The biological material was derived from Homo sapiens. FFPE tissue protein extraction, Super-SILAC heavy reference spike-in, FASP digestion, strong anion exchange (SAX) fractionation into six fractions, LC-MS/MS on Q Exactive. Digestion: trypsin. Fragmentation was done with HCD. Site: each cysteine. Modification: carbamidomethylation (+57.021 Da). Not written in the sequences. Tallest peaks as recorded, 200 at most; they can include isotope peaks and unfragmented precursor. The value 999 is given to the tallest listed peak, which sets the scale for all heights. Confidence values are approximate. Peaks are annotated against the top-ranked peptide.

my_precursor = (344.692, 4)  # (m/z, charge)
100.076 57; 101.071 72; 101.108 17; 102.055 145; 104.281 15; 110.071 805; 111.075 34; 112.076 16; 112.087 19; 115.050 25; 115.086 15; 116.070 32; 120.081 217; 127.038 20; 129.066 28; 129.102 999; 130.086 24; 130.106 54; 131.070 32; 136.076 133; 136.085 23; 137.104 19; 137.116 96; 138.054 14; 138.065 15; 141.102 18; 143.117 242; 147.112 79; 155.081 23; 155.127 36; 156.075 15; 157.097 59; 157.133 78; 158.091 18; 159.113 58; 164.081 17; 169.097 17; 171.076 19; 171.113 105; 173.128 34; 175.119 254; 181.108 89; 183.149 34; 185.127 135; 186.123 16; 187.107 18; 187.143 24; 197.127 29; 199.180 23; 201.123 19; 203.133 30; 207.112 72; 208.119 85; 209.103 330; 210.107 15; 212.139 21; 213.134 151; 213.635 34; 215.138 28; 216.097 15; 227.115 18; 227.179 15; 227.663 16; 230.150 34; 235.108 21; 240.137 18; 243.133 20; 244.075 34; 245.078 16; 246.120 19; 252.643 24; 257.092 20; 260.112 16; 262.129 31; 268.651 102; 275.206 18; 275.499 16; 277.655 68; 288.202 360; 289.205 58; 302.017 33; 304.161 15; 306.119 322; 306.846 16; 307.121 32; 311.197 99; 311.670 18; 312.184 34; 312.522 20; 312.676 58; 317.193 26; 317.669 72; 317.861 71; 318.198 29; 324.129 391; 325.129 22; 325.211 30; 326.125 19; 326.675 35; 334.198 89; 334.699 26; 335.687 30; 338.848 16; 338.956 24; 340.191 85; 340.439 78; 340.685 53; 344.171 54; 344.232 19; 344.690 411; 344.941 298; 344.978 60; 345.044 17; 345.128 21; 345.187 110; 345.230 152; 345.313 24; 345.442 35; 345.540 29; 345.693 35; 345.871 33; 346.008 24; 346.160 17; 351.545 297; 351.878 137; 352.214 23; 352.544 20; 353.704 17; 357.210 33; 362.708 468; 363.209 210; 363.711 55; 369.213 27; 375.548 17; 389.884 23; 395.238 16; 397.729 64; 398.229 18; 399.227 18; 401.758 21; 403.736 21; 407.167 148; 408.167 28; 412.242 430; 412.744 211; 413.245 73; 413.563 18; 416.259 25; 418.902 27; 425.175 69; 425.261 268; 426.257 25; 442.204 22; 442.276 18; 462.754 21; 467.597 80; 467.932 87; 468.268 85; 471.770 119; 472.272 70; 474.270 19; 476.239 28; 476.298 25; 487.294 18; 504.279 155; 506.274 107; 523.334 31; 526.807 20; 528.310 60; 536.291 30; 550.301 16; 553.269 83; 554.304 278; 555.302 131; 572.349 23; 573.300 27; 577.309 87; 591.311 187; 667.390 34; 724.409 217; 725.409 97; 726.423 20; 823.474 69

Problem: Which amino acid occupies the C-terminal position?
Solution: Arginine, i.e. R.

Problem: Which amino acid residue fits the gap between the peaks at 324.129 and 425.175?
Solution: For a gap of 101.046, the match is threonine (T), with residue mass 101.048.

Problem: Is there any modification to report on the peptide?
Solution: Yes. The peptide carries the following: deamidation on N3.

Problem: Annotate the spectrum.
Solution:
imm K 101.108
imm E 102.055
imm H 110.071
imm H 13C 111.075
imm R-NH3 112.087
internal VG-CO 129.102
internal VG-CO 13C 130.106
internal GL-CO 143.117
internal VG 157.097
y1-NH3 158.091
internal GL 171.113
y1 175.119
a2 181.108
b2 209.103
b2 13C 210.107
internal TK-H2O 212.139
y3²⁺ 213.134
y3²⁺ 13C 213.635
internal LE-CO 215.138
internal TK 230.150
internal LE 243.133
y4-H2O²⁺ 268.651
y4²⁺ 277.655
y2 288.202
y2 13C 289.205
b3-H2O 306.119
b3-H2O 13C 307.121
b6-H2O²⁺ 317.669
y8³⁺ 317.861
y8³⁺ 13C 318.198
b3 324.129
b3 13C 325.129
b6²⁺ 326.675
y5²⁺ 334.198
y5²⁺ 13C 334.699
precursor-H2O⁴⁺ 340.191
precursor-H2O⁴⁺ 13C 340.439
precursor⁴⁺ 344.690
precursor⁴⁺ 13C 344.941
y9³⁺ 351.545
y9³⁺ 13C 351.878
y9³⁺ 13C2 352.214
y6-H2O²⁺ 353.704
y6²⁺ 362.708
y6²⁺ 13C 363.209
y6²⁺ 13C2 363.711
y10³⁺ 389.884
b4-H2O 407.167
b4-H2O 13C 408.167
y7²⁺ 412.242
y7²⁺ 13C 412.744
y7²⁺ 13C2 413.245
y11³⁺ 413.563
b4 425.175
y3 425.261
y9²⁺ 526.807
y4-H2O 536.291
b5 553.269
y4 554.304
y4 13C 555.302
y5 667.390
y6 724.409
y6 13C 725.409
y7 823.474

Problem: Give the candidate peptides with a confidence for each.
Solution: HAN[Deamidated]TKVGLEHLR - almost certain, 99%

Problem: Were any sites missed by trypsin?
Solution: The number of missed sites is 1: after K5.

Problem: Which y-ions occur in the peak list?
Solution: y1, y2, y3, y4, y5, y6, y7, y8, y9, y10 and y11.

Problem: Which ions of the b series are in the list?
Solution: b2, b3, b4, b5 and b6.

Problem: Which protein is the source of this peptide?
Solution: Collagen alpha-3(VI) chain (COL6A3, P12111), residues 1716 to 1727.